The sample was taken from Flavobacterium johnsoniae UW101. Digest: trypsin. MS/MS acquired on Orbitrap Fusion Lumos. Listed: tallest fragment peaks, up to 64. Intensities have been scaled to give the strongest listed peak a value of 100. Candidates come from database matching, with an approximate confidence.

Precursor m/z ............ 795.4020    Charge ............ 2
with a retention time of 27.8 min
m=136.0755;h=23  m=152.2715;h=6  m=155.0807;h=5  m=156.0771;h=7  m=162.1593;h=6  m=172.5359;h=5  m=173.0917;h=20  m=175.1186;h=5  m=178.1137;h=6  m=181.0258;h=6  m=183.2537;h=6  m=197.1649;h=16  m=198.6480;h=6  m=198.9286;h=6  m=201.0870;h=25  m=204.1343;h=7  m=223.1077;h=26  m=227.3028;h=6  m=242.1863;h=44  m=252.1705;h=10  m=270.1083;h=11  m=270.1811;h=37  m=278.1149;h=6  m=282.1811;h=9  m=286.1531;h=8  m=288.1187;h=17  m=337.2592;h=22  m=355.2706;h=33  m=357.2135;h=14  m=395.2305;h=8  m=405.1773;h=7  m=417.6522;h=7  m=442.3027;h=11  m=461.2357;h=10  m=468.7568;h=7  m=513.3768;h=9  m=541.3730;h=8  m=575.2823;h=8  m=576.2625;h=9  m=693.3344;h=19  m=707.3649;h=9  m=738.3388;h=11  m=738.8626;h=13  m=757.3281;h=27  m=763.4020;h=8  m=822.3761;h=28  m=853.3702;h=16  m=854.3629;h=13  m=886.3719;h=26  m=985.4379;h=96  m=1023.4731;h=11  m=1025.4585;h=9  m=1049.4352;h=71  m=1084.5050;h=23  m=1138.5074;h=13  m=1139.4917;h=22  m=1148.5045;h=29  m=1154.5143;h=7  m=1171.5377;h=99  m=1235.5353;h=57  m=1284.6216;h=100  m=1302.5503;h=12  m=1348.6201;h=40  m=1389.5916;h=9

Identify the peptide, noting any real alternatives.
1. LKLSVYESGYQM[+15.9949]R (confidence 99%)

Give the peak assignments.
136.0755 is immonium Y, 175.1186 is y1, 242.1863 is b2, 337.2592 is b3-H2O, 355.2706 is b3, 442.3027 is b4, 513.3768 is a5, 541.3730 is b5, 693.3344 is y6-CH4SO, 738.8626 is y12++, 757.3281 is y6, 763.4020 is prec-CH4SO++, 822.3761 is y7-CH4SO, 886.3719 is y7, 985.4379 is y8-CH4SO, 1049.4352 is y8, 1084.5050 is y9-CH4SO, 1148.5045 is y9, 1171.5377 is y10-CH4SO, 1235.5353 is y10, 1284.6216 is y11-CH4SO, 1348.6201 is y11

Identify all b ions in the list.
b2, b3, b4 and b5.

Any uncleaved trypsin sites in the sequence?
1 in total, after K2.

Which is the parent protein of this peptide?
Hypothetical lipoprotein (Fjoh_0823, A5FLQ8), residues 139 to 151.

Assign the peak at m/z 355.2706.
That peak, m/z 355.2706, is b3: the first 3 residues (LKL), charge 1+.